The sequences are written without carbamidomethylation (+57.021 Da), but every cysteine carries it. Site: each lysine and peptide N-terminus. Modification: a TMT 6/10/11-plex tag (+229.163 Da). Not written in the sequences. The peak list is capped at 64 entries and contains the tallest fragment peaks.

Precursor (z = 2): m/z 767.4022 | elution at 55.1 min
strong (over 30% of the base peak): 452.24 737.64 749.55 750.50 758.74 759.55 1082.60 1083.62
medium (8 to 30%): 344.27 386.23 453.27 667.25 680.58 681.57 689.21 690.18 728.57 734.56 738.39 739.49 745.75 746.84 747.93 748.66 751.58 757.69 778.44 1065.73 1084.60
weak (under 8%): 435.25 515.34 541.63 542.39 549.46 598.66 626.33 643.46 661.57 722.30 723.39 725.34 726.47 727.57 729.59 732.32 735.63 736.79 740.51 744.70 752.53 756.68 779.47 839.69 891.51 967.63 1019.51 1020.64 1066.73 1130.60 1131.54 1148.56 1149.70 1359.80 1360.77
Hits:
1. REQLPNDNYR - 0.99
Modifications: only the fixed ones
Elemental formula: C62[13C]4H105N20[15N]O21
Monoisotopic mass: 1532.7898 Da
Mass error: +0.0 ppm
Matched intensity: 47%
Backbone bonds with an ion: 7 of 9
Order not shown by the fragments: P5-N6, N8-Y9
Ion assignments: [(452.24, "y3"), (778.44, "y6"), (891.51, "y7"), (1019.51, "y8"), (1148.56, "y9"), (386.23, "b1"), (515.34, "b2"), (643.46, "b3"), (967.63, "b6"), (1082.60, "b7"), (1359.80, "b9"), (680.58, "b9²⁺"), (435.25, "y3-NH3"), (1130.60, "y9-H2O"), (626.33, "b3-NH3"), (738.39, "b4-H2O"), (1065.73, "b7-NH3"), (728.57, "a4"), (758.74, "parent-H2O²⁺"), (453.27, "y3 iso1"), (1020.64, "y8 iso1"), (1066.73, "b7-NH3 iso1"), (1083.62, "b7 iso1"), (1360.77, "b9 iso1")]

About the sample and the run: The sample was prepared from Synechococcus elongatus PCC 7942 = FACHB-805. Sample details: strain: PCC 7942; time: dawn; extract: soluble supernatant fraction. Digest: trypsin. Precursors were fragmented using CID; instrument: Orbitrap Fusion Lumos. Fragment m/z values are accurate only to about 0.5.